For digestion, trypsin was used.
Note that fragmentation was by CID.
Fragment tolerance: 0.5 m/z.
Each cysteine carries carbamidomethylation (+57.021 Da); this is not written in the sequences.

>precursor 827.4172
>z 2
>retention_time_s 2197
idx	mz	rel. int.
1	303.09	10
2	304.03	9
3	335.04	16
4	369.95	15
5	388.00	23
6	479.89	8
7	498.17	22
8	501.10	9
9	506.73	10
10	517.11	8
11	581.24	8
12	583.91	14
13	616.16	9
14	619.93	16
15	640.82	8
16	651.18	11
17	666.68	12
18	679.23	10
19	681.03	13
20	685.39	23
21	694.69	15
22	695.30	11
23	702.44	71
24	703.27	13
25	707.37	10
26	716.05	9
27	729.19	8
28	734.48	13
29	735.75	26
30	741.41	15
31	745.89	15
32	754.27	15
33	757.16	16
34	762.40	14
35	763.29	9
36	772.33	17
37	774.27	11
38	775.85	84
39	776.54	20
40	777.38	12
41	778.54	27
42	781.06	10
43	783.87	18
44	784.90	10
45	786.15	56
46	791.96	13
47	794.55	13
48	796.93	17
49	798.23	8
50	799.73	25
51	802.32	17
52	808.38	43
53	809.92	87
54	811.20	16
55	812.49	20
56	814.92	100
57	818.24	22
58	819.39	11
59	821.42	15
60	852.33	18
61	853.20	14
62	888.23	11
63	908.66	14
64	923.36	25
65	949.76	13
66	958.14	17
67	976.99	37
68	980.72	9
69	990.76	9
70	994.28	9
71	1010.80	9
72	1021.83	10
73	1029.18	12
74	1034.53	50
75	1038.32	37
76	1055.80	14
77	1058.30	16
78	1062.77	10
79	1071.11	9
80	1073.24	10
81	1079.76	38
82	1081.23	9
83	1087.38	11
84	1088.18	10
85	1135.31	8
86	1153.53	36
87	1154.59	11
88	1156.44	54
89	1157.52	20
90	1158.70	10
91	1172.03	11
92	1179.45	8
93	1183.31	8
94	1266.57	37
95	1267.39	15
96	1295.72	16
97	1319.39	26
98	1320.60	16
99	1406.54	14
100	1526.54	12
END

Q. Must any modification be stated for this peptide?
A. Negative.

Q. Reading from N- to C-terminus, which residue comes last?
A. K (lysine).

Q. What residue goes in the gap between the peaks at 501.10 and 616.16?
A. For a gap of 115.06, the match is aspartate (D), with residue mass 115.03.

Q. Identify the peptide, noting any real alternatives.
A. SYHIDADRVVYSTK - 0.99

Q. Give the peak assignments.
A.
  335.04 y(3)
  369.95 b(3)-H2O
  388.00 b(3)
  498.17 y(4)
  501.10 b(4)
  616.16 b(5)
  679.23 y(6)-NH3
  702.44 y(12)^2
  783.87 y(13)^2
  802.32 b(7)
  818.24 parent-H2O^2
  852.33 y(7)
  1038.32 y(9)
  1153.53 y(10)
  1154.59 y(10) 13C
  1156.44 b(10)
  1157.52 b(10) 13C
  1266.57 y(11)
  1267.39 y(11) 13C
  1406.54 b(12)

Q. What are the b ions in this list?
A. b3, b4, b5, b7, b10 and b12.

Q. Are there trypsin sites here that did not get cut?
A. The sequence shows 1: after R8.